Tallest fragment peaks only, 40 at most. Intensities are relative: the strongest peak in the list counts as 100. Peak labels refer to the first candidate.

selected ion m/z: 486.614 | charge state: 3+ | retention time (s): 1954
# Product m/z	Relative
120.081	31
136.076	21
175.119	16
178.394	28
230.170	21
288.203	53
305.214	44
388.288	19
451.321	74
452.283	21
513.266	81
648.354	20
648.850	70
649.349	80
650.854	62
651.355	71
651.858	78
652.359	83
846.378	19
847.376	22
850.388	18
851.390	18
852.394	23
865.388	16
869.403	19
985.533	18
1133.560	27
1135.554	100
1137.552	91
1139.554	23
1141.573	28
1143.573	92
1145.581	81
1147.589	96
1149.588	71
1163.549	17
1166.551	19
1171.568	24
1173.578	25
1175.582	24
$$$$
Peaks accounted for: -
Assignment: not identified

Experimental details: Derived from Saccharomyces cerevisiae. Recorded for this sample: strain: W303; material: cells; genotype: wild type; medium: YEPD (yeast extract, peptone, glucose); method: TMT isobaric labelling. Protease: trypsin. The fragmentation method was HCD.